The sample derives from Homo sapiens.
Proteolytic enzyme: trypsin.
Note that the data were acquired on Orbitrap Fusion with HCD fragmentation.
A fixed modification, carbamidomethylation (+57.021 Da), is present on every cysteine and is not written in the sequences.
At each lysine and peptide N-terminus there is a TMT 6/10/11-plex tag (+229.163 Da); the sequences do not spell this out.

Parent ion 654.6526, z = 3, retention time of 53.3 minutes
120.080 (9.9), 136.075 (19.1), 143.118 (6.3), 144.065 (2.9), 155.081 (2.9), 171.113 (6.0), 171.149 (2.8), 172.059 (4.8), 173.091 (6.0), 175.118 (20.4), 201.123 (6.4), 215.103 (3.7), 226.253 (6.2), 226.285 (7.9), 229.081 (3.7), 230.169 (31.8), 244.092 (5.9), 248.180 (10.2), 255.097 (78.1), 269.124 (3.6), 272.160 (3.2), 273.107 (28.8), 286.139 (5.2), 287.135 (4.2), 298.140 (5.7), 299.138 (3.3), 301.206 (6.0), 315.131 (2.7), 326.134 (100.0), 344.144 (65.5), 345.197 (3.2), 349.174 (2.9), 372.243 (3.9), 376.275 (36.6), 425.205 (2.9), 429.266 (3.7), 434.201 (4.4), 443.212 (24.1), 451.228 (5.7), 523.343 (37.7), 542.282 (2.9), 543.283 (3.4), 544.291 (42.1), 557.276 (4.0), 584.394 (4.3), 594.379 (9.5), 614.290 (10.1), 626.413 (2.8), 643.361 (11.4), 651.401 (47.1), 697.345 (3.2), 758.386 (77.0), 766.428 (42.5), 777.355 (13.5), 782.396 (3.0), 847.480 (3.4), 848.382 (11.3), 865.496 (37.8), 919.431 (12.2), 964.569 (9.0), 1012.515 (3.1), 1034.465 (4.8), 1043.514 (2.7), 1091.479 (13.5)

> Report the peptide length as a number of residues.
Its length is 16 residues.

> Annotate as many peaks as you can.
120.080 imm(F), 136.075 imm(Y), 175.118 y1+, 230.169 cleaved tag, 244.092 int. AGD, 286.139 int. DIG, 287.135 y2-NH3+, 299.138 y4-NH3++, 301.206 b1+, 315.131 int. GDAA, 372.243 b2+, 429.266 b3+, 434.201 y3-NH3+, 443.212 int. DVDI, 451.228 y3+, 544.291 b4+, 614.290 y4+, 643.361 b5+, 758.386 b6+, 777.355 y5+, 848.382 y6+, 919.431 y7+, 1034.465 y8+, 1043.514 b9+, 1091.479 y9+

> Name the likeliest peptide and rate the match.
{"AAGDVDIGDAAYYFER": 0.99}